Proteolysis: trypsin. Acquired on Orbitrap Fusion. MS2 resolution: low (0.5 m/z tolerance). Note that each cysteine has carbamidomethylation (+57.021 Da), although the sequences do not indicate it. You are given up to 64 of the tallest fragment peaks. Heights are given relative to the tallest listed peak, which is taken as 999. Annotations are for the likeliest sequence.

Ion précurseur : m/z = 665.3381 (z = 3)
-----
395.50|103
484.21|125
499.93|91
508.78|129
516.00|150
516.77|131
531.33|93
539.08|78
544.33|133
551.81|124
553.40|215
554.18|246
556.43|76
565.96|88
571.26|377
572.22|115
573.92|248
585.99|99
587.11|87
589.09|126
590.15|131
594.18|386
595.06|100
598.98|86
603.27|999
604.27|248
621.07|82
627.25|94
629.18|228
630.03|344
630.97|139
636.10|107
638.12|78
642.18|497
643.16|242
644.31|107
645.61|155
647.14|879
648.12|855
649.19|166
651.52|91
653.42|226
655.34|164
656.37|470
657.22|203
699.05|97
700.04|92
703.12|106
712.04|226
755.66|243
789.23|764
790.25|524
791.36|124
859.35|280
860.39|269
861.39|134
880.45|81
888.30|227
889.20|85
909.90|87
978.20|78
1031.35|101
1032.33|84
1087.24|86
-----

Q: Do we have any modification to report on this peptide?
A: None to report.

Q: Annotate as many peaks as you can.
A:
y(4): 484.21
y(5) +S: 571.26
y(6) +A: 642.18
y(7) +F: 789.23
y(8) +V: 888.30
y(9)^2 +Q: 508.78
y(10)^2 +A: 544.33
y(16)^2: 859.35
b(9): 978.20
b(11)^2 +QV: 603.27
b(14)^2 +FAS: 755.66
b(11)-H2O^2: 594.18
y(5)-NH3 or b(10)^2: 554.18
y(5) 13C: 572.22
y(6) 13C: 643.16

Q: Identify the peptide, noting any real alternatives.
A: FEDDKQGSAQVFASPLVR, very high

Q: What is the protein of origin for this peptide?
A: PsbP C-terminal domain-containing protein (KP509_39G037400, A0A8T2Q0H8), residues 167 to 184.

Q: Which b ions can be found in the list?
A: b9, b11 and b14.

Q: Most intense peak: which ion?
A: m/z 603.27 is labelled b(11)^2, which refers to the first 11 residues (FEDDKQGSAQV), charge 2+.